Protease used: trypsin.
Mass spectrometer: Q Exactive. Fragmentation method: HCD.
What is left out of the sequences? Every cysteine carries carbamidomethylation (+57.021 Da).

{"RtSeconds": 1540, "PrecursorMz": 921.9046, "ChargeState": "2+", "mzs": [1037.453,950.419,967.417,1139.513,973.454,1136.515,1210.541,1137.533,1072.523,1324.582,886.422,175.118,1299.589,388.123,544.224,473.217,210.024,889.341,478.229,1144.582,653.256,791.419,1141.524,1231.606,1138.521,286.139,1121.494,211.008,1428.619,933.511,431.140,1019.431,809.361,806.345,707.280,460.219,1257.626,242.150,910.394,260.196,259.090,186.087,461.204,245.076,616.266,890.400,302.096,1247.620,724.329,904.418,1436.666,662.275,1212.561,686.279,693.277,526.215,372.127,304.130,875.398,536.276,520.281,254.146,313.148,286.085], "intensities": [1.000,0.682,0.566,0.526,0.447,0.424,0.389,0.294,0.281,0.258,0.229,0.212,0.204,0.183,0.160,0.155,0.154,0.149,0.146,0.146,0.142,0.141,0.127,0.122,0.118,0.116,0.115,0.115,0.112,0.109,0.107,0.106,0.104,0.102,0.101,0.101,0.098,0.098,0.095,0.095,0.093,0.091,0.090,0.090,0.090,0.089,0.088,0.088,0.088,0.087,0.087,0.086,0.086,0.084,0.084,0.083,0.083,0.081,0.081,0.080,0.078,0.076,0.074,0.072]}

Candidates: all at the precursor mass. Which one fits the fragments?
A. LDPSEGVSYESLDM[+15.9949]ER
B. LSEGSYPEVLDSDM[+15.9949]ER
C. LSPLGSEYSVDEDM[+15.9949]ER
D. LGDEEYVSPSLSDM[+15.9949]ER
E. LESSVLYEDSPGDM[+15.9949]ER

D. The matched b and y ions number 1 for A, 2 for B, 1 for C, 11 for D and 1 for E.

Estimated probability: 0.99
Fragment ions: 1037.45 = y_9, 950.42 = y_8, 973.45 = y_9-CH4SO, 1136.52 = y_10, 1072.52 = y_10-CH4SO, 886.42 = y_8-CH4SO, 175.12 = y_1, 1299.59 = y_11, 544.22 = b_5, 653.26 = y_5, 286.14 = b_3, 1428.62 = y_12, 431.14 = internal GDEE, 1019.43 = y_9-H2O, 806.35 = b_7, 707.28 = b_6, 302.10 = internal GDE, 526.22 = b_5-H2O